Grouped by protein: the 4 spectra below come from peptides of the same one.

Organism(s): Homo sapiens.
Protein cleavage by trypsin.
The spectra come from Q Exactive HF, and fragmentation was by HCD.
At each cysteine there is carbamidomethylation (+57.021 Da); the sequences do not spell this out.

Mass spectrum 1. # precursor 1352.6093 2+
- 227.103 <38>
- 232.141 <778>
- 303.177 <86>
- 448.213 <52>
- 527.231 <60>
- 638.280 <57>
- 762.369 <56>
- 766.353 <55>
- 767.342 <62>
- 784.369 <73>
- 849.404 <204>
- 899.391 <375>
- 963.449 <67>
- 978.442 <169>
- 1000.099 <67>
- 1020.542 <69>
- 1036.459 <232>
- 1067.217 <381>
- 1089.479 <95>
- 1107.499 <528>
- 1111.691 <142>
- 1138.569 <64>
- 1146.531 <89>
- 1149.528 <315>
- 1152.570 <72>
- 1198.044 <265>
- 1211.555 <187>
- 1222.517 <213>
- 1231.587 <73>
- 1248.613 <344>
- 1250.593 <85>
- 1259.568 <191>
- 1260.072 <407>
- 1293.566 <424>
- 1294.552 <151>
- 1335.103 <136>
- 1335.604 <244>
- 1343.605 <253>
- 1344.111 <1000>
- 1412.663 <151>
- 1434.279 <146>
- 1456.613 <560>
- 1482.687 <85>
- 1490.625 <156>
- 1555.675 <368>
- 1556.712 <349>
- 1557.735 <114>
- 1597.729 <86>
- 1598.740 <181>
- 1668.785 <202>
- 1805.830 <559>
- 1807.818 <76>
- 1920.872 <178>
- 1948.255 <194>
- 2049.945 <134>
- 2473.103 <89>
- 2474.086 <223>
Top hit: WPENKEDHLVYADEESSNITDGR [99%]
Assignments:
227.103: PE internal
232.141: y2
448.213: y4
527.231: b4
638.280: y12-H2O^2+
762.369: y7
766.353: b6-H2O
767.342: b6-NH3
784.369: b6
849.404: y8
899.391: b7
978.442: y9
1036.459: b8
1089.479: y19^2+
1107.499: y10
1146.531: y20^2+
1149.528: b9
1222.517: y11
1231.587: b10-NH3
1248.613: b10
1259.568: y22^2+
1260.072: y22^2+ 13C
1293.566: y12
1343.605: parent-H2O^2+
1344.111: parent-NH3^2+
1456.613: y13
1482.687: b12
1555.675: y14
1597.729: b13
1668.785: y15
1805.830: y16
1920.872: y17
2473.103: b21
2474.086: b21 13C

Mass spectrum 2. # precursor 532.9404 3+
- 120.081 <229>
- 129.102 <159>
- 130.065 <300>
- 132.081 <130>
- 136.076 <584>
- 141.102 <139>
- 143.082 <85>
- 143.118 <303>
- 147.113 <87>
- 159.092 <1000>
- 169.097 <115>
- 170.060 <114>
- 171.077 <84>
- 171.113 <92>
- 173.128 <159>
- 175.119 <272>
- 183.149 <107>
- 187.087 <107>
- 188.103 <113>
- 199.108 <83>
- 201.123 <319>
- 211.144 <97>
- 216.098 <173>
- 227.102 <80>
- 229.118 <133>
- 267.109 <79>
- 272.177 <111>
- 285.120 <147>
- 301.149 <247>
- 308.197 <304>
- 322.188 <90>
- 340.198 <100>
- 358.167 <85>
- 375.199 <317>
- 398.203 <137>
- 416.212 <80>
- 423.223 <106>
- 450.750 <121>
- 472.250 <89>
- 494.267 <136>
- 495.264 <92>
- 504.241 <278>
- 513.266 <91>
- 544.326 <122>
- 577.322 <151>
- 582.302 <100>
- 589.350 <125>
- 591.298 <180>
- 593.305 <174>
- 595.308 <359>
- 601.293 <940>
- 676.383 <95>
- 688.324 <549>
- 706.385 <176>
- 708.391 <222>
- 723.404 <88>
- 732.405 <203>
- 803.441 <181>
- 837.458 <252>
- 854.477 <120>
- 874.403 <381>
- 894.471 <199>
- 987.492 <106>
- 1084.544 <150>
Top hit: NTSLPPLWSPEAER [99%]
Assignments:
159.092: imm(W)
173.128: SL-CO internal
175.119: y1
183.149: LP-CO internal
188.103: y3^2+
199.108: PE-CO internal
201.123: SL internal
211.144: LP internal
216.098: b2
227.102: PE internal
285.120: b3-H2O
301.149: y5^2+
308.197: LPP internal
358.167: y3-NH3
375.199: y3
398.203: b4-H2O
416.212: b4
504.241: y4
513.266: b5
582.302: y10-H2O^2+
591.298: y10^2+
601.293: y5
688.324: y6
723.404: b7
874.403: y7
987.492: y8
1084.544: y9

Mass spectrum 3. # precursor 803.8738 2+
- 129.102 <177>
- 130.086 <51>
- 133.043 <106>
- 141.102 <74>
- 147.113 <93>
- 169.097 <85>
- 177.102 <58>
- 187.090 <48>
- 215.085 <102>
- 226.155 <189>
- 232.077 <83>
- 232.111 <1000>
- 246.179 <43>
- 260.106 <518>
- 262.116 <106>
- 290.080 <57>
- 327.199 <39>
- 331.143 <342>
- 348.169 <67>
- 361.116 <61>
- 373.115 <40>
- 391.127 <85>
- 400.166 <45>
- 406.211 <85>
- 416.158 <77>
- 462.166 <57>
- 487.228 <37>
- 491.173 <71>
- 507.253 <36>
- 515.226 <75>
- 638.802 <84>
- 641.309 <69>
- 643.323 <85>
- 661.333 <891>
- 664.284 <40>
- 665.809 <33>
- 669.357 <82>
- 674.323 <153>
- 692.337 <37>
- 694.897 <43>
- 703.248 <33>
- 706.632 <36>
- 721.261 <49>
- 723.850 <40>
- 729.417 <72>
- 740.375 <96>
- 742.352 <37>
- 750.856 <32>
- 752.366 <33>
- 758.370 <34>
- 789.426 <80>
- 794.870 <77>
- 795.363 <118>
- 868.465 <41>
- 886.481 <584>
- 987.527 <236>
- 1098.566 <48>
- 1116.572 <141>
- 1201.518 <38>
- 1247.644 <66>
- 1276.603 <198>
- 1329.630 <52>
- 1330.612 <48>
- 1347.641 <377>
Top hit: CVACETPKPGTCVK [99%]
Assignments:
129.102: y1-H2O
130.086: y1-NH3
133.043: a1
147.113: y1
226.155: PK internal
232.111: a2
246.179: y2
260.106: b2
290.080: CE internal
327.199: TPK internal
331.143: b3
361.116: ACE internal
373.115: CET-H2O internal
391.127: CET internal
406.211: y3
416.158: PGTC internal
462.166: ACET internal
491.173: b4
507.253: y4
515.226: PGTCV internal
638.802: y11^2+
641.309: PKPGTC internal
643.323: y6-H2O
661.333: y6
665.809: y12-NH3^2+
674.323: y12^2+
703.248: b6-H2O
721.261: b6
723.850: y13^2+
789.426: y7
794.870: parent-H2O^2+
795.363: parent-NH3^2+
868.465: y8-H2O
886.481: y8
987.527: y9
1098.566: y10-H2O
1116.572: y10
1201.518: b11
1276.603: y11
1329.630: y12-H2O
1330.612: y12-NH3
1347.641: y12

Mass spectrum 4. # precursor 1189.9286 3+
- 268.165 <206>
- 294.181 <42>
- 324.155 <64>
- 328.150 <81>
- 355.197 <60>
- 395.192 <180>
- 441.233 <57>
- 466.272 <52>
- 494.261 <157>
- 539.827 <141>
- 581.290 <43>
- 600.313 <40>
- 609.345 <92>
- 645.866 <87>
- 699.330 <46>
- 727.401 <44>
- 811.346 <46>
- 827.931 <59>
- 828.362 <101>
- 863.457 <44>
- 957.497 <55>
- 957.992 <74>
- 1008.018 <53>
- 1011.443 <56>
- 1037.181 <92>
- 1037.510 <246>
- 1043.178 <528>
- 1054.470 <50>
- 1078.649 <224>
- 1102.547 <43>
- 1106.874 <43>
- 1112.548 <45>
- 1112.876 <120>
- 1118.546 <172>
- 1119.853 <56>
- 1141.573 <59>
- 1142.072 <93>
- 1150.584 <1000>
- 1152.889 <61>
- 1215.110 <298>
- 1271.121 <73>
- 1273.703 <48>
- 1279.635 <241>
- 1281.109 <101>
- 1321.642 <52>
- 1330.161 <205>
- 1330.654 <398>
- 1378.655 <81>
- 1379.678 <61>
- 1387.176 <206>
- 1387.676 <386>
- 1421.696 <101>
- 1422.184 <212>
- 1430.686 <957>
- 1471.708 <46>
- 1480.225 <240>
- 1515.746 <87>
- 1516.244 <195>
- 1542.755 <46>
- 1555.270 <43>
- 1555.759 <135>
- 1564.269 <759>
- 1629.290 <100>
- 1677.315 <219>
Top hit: ITPEPAVSNTEEPSTTSTASNYPDVLTRPSLHR [99%]
Assignments:
268.165: PAV internal
294.181: b3-H2O
324.155: PEP internal
328.150: TPE internal
355.197: PAVS internal
395.192: PEPA internal
441.233: b4
494.261: PEPAV internal
539.827: y9^2+
581.290: PEPAVS internal
609.345: y5
645.866: y11^2+
727.401: y12^2+
827.931: y14^2+
863.457: y15^2+
957.497: y17^2+
957.992: y17^2+ 13C
1008.018: y18^2+
1078.649: y9
1118.546: y31^3+
1141.573: y21-H2O^2+
1142.072: y21-NH3^2+
1150.584: y21^2+
1215.110: y22^2+
1271.121: y23-NH3^2+
1273.703: y11-NH3
1279.635: y23^2+
1321.642: y24-NH3^2+
1330.161: y24^2+
1330.654: y24^2+ 13C
1378.655: y25-NH3^2+
1387.176: y25^2+
1387.676: y25^2+ 13C
1421.696: y26-H2O^2+
1422.184: y26-NH3^2+
1430.686: y26^2+
1471.708: b28-NH3^2+
1480.225: b28^2+
1515.746: y28^2+
1516.244: y28^2+ 13C
1555.270: y29-H2O^2+
1555.759: y29-NH3^2+
1564.269: y29^2+
1677.315: y31^2+

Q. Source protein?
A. Nuclear pore complex protein Nup153 (NUP153, P49790).

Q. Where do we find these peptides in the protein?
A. WPENKEDHLVYADEESSNITDGR (78-100), ITPEPAVSNTEEPSTTSTASNYPDVLTRPSLHR (101-133), NTSLPPLWSPEAER (201-214), CVACETPKPGTCVK (742-755).

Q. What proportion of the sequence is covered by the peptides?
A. covered=84; length=1475 residues; coverage=6%